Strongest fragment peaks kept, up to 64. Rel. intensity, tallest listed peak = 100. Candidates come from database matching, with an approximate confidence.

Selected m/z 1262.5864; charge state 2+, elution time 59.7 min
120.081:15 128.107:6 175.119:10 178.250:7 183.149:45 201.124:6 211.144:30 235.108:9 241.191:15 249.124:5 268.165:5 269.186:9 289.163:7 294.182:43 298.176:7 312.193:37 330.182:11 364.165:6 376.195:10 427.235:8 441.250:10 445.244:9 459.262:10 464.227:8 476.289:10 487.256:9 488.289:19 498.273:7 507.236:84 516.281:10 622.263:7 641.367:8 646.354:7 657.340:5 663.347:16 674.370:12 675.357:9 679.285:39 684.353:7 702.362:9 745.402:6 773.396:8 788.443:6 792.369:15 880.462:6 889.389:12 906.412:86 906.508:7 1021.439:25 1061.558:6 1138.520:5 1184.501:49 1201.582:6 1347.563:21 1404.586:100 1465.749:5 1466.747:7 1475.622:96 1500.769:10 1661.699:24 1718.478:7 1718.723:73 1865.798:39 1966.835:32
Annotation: 175.119 = y(1), 289.163 = y(2), 376.195 = y(3), 507.236 = y(4), 622.263 = y(5), 679.285 = y(6), 792.369 = y(7), 906.412 = y(8), 1021.439 = y(9), 1184.501 = y(10), 1347.563 = y(11), 1404.586 = y(12), 1475.622 = y(13), 1661.699 = y(14), 1718.723 = y(15), 1865.798 = y(16), 1966.835 = y(17), 235.108 = b(2), 445.244 = b(4), 889.389 = y(8)-NH3, 330.182 = b(3)-H2O, 427.235 = b(4)-H2O, 641.367 = b(6)-H2O, 788.443 = b(7)-H2O, 183.149 = internal LP-CO, 201.124 = internal SL, 211.144 = internal LP, 249.124 = internal TF, 294.182 = internal PIT-H2O, 298.176 = internal SLP, 312.193 = internal PIT, 459.262 = internal PITF, 516.281 = internal PITFG, 702.362 = internal PITFGW, 120.081 = imm. F
Peptide: FSLPITFGWAGYYDNIGDMSNR (almost certain)
Mods: none
Backbone bonds with an ion: 19 of 21
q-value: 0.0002
Termini: one end was not made by the enzyme

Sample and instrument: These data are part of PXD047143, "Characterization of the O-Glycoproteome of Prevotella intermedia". The sample originates from Prevotella intermedia ATCC 25611 = DSM 20706. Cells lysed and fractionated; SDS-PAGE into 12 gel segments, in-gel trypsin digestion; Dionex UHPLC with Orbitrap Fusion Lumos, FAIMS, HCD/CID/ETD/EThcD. Sample details: strain: ATCC 25611. Digested with trypsin. Mass spectrometer: Orbitrap Fusion Lumos.